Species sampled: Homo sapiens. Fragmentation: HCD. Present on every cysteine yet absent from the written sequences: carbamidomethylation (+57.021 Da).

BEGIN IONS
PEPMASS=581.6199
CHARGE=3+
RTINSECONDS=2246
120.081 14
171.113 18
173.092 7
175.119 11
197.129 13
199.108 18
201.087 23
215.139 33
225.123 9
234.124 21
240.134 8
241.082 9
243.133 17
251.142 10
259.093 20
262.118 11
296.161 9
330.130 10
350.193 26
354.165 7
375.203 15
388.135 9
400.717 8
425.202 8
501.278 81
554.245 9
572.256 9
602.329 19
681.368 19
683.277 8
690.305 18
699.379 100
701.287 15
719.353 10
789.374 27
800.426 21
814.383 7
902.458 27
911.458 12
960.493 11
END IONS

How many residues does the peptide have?
It contains 15 residues.

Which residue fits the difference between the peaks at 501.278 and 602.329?
The gap comes to 101.051. The residue that fits is threonine (T), residue mass 101.048.

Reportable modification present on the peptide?
No reportable modification.

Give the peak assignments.
ion	m/z
TP-CO internal	171.113
AE-CO internal	173.092
y1+	175.119
TP internal	199.108
AE internal	201.087
a2+	215.139
b2-H2O+	225.123
EE-H2O internal	241.082
b2+	243.133
y4++	251.142
EE internal	259.093
b3-H2O+	296.161
AEE internal	330.130
y6++	350.193
EEE internal	388.135
y7++	400.717
b4-H2O+	425.202
y4+	501.278
b5-H2O+	554.245
b5+	572.256
y5+	602.329
y6-H2O+	681.368
y6+	699.379
y7+	800.426
b7+	814.383
y8-H2O+	911.458

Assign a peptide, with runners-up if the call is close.
ELAEEELETPTPTQR, probability 0.99

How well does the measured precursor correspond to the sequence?
Referenced to the computed m/z of 581.6196, the error is +0.5 ppm.

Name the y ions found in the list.
y1, y4, y5, y6 and y7.

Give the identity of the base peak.
The ion at m/z 699.379 is y6+, corresponding to the last 6 residues (PTPTQR), charge 1+.

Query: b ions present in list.
b2, b5 and b7.